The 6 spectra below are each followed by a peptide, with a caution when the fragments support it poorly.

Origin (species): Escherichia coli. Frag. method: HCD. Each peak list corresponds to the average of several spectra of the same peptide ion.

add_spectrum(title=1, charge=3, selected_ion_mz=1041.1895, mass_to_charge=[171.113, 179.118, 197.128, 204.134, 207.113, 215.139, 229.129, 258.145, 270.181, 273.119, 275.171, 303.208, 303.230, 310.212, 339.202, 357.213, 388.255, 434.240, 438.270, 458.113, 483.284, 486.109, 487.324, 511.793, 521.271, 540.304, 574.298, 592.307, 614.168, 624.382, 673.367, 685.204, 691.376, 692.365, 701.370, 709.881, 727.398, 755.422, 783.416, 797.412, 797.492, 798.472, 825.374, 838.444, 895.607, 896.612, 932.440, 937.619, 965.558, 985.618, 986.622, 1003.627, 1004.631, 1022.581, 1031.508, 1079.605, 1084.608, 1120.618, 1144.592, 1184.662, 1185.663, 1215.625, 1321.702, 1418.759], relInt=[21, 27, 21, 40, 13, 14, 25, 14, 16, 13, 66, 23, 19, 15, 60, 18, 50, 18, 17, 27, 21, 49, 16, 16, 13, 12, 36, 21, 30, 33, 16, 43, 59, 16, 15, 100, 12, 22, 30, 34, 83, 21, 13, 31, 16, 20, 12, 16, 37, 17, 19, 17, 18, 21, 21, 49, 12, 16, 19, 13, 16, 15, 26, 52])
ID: GGS[+79.9663]EELYKKLNSAVFPGGQGGPLMHVIAGK, 40%; else GGSEELYKKLNS[+79.9663]AVFPGGQGGPLMHVIAGK, 35%; else GGSEELY[+79.9663]KKLNSAVFPGGQGGPLMHVIAGK, 10%
The site of the modification is ambiguous.
Matched peaks under the best match:
mz,ion
204.134,y2
258.145,y3-NH3
273.119,int NSA
275.171,y3
388.255,y4
483.284,y9++
487.324,y5
511.793,y10++
540.304,y11++
624.382,y6
701.370,y15-NH3++
709.881,y15++
755.422,y7
783.416,y16++
965.558,y9
1022.581,y10
1079.605,y11
1321.702,y14
1418.759,y15

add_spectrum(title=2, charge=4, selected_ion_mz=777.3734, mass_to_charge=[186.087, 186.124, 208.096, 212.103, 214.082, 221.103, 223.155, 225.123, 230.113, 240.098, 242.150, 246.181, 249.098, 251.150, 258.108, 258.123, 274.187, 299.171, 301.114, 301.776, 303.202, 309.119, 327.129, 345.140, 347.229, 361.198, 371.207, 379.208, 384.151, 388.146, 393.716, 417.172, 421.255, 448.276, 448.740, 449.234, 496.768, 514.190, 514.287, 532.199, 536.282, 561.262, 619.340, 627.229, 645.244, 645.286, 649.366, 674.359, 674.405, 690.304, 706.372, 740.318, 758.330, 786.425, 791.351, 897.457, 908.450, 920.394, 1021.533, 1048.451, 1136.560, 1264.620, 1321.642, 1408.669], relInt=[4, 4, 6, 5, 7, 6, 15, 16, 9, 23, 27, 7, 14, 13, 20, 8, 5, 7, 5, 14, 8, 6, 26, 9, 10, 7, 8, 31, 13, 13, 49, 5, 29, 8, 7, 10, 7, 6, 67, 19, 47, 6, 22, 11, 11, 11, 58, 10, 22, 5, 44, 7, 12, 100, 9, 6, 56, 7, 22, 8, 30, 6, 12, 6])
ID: AVLM[+15.9949]M[+15.9949]FFPQLAMAAGSSGQDLMASGNTTVK, 40%; else AVLM[+15.9949]MFFPQLAM[+15.9949]AAGSSGQDLMASGNTTVK, 25%; else AVLMM[+15.9949]FFPQLAM[+15.9949]AAGSSGQDLMASGNTTVK, 20%
The site of the modification is ambiguous.
Matched peaks under the best match:
mz,ion
246.181,y2
301.114,int GQD
347.229,y3
388.146,int SGQD
448.276,y4
619.340,y6
706.372,y7
908.450,y9
1021.533,y10
1136.560,y11
1264.620,y12
1321.642,y13
1408.669,y14

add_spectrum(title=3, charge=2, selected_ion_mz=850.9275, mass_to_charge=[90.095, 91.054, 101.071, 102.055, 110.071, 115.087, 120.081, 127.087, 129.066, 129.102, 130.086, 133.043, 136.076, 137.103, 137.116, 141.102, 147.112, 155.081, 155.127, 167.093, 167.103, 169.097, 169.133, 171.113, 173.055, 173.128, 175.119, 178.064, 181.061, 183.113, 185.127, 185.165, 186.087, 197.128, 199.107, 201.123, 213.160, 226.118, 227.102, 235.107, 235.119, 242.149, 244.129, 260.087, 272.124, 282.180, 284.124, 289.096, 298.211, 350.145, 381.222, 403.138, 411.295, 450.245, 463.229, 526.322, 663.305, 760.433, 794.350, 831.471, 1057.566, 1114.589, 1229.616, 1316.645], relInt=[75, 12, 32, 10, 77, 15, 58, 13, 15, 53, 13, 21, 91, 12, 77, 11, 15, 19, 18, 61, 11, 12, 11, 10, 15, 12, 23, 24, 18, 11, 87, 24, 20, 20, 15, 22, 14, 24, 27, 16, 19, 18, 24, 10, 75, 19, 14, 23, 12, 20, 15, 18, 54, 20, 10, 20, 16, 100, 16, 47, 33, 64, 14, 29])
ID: GDVISDGPEAPHDILR[+10.0083], 99%
Matched peaks:
mz,ion
102.055,immonium E
110.071,immonium H
173.055,b2
185.127,y1
244.129,a3
260.087,int SDG
272.124,b3
284.124,int GPE
298.211,y2
350.145,int PHD
411.295,y3
463.229,int PHDI
526.322,y4
760.433,y6
831.471,y7
1057.566,y9
1114.589,y10
1229.616,y11
1316.645,y12

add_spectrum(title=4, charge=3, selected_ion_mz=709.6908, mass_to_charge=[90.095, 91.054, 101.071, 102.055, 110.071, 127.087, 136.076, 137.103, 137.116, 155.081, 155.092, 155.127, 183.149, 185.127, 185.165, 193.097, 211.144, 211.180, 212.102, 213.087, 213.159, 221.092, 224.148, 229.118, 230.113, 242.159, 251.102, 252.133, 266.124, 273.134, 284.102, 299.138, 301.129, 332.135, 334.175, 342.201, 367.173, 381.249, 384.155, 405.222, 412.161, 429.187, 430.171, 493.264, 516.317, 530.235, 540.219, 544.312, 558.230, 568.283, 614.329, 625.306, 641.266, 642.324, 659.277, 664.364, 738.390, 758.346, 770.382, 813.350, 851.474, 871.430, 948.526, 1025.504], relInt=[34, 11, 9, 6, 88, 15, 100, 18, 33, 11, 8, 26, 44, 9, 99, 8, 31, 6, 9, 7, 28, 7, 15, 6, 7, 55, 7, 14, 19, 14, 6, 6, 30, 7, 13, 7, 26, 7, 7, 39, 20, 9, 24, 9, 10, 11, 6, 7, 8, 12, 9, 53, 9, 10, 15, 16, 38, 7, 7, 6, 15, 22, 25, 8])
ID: LVEYHQM[+57.0215]TAPLIGYYSK[+57.0215], 75%; else LVEYH[+57.0215]QM[+57.0215]TAPLIGYYSK, 10%
The site of the modification is ambiguous.
Matched peaks under the best match:
mz,ion
101.071,immonium Q
102.055,immonium E
110.071,immonium H
136.076,immonium Y
185.165,a2
213.159,b2
334.175,int IGY
342.201,b3
381.249,int PLIG
384.155,int GYY
412.161,int EYH-H2O
429.187,int YHQ
430.171,int EYH
544.312,int PLIGY
558.230,int EYHQ
614.329,a5
642.324,b5
770.382,b6

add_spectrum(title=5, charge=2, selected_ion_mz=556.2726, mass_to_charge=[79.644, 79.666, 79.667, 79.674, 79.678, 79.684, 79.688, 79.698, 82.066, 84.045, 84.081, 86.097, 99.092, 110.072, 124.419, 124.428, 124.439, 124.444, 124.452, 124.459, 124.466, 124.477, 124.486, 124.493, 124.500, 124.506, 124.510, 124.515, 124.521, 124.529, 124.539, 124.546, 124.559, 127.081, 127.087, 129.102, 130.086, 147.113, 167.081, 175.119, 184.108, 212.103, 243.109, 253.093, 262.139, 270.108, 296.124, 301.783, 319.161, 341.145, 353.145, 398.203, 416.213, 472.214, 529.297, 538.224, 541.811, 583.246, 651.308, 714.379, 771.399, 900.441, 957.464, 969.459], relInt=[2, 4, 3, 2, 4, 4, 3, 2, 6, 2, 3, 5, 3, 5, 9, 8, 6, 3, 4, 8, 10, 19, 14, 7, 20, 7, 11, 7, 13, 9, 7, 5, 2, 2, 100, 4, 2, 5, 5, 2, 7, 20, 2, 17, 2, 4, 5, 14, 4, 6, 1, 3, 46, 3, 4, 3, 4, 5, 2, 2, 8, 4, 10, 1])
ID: [+57.0215]-PGEGGQLPGDK, 99%
Matched peaks:
mz,ion
84.045,immonium E-H2O
84.081,immonium K-NH3
86.097,immonium L/I
127.087,a1
129.102,y1-H2O
130.086,y1-NH3
147.113,y1
184.108,a2
212.103,b2
243.109,int GGQ
262.139,y2
270.108,int PGD
319.161,y3
341.145,b3
398.203,y4-H2O
416.213,y4
529.297,y5
583.246,b6
714.379,y7
771.399,y8
900.441,y9
957.464,y10

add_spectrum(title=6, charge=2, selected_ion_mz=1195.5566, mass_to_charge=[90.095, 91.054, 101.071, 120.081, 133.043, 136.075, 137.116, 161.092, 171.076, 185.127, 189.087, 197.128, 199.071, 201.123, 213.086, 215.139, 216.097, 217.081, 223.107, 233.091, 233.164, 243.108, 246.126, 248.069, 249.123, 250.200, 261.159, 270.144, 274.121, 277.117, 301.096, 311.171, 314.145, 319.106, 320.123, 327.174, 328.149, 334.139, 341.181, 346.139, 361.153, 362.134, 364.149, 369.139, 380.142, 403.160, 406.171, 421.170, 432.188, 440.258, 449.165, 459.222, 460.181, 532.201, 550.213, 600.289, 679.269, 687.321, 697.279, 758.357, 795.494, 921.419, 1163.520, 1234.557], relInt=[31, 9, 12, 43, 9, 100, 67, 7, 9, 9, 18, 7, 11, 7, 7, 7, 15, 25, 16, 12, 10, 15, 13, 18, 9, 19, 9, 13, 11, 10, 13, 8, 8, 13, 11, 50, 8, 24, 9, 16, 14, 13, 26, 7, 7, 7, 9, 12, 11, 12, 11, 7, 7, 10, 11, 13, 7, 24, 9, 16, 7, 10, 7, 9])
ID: TSYSEFLSQLANQYASC[+57.0215]LK[+8.0142]GD, 90%
Matched peaks:
mz,ion
101.071,immonium Q
120.081,immonium F
133.043,immonium C(cam)
136.075,immonium Y
161.092,a2
171.076,b2-H2O
189.087,b2
301.096,int ASC[+57.0215]-H2O
314.145,int ANQ
319.106,int ASC[+57.0215]
327.174,y3
334.139,b3-H2O
346.139,int SEF-H2O
361.153,int SC[+57.0215]L
362.134,int YSE-H2O
364.149,int SEF
380.142,int YSE
406.171,int NQY
421.170,b4-H2O
432.188,int ASC[+57.0215]L
440.258,y4
550.213,b5-H2O
600.289,y5
687.321,y6
697.279,b6-H2O
758.357,y7
921.419,y8
1163.520,y10
1234.557,y11